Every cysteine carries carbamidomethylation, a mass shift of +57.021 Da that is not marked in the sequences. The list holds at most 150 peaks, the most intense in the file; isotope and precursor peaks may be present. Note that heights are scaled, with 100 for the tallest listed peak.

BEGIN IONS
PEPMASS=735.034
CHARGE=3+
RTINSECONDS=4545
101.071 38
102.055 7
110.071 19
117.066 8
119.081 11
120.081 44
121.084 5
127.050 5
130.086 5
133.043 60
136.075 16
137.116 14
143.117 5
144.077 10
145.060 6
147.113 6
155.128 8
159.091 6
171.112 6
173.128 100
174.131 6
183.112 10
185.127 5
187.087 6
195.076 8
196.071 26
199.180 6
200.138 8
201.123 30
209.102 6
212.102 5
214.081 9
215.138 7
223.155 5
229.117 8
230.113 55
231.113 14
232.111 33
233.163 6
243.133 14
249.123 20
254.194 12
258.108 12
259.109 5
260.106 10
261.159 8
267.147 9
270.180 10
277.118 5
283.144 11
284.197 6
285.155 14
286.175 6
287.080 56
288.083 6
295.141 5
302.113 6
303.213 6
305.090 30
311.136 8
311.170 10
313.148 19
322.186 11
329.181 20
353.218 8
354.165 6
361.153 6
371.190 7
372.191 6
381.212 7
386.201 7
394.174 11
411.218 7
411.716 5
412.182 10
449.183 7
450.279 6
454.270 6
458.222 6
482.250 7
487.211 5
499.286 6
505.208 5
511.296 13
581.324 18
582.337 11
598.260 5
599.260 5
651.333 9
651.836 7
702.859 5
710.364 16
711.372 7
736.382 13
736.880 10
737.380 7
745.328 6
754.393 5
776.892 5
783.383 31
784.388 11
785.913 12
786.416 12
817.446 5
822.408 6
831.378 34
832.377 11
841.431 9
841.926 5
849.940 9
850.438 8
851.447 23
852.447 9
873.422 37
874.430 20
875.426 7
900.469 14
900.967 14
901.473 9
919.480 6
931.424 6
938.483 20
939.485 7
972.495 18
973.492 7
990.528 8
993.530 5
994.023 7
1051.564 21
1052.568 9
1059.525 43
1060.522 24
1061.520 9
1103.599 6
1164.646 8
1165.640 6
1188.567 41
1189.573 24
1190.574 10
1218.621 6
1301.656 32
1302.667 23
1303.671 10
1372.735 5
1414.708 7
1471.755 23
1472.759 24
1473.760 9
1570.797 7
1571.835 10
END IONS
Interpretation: GSCVTQVGLLESVYEMFRK
Estimated confidence: 99%
Also possible: none found
Matched intensity: 46%; Bond coverage: 16 of 18; From protein: DNA-dependent protein kinase catalytic subunit (PRKDC, P78527); Stretches of unproven order: G1-S2, G8-L9
Annotated peaks: 101.071 Q immonium, 102.055 E immonium, 117.066 a2, 120.081 F immonium, 121.084 F immonium+i, 127.050 b2-H2O, 130.086 y1-NH3, 133.043 C(cam) immonium, 136.075 Y immonium, 145.060 b2, 147.113 y1, 270.180 internal-VGL, 284.197 internal-GLL, 285.155 internal-QVG, 287.080 b3-H2O, 288.083 b3-H2O+i, 303.213 y2, 305.090 b3, 311.170 internal-VTQ-H2O, 329.181 internal-VTQ, 361.153 internal-CVT, 386.201 internal-TQVG, 450.279 y3, 505.208 b5, 581.324 y4, 651.333 y10²⁺, 651.836 y10²⁺+i, 710.364 y5, 711.372 y5+i, 785.913 y13²⁺, 786.416 y13²⁺+i, 841.431 y14-NH3²⁺, 841.926 y14-NH3²⁺+i, 849.940 y14²⁺, 850.438 y14²⁺+i, 873.422 y6, 874.430 y6+i, 875.426 y6+2i, 900.469 y15²⁺, 900.967 y15²⁺+i, 901.473 y15²⁺+2i, 972.495 y7, 973.492 y7+i, 1059.525 y8, 1060.522 y8+i, 1061.520 y8+2i, 1188.567 y9, 1189.573 y9+i, 1190.574 y9+2i, 1301.656 y10, 1302.667 y10+i, 1303.671 y10+2i, 1471.755 y12, 1472.759 y12+i, 1473.760 y12+2i

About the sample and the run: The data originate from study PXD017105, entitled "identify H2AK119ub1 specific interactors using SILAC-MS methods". Origin (species): Homo sapiens. Sample conditions: strain: HEK293T; material: nuclear extract pull-down; extract: mononucleosome pull-down, in-gel digest; bait: H2AK119ub1 mononucleosome and unmodified H2A mononucleosome mixed. Digestion enzyme: trypsin. Precursors were fragmented using HCD; instrument: Q Exactive.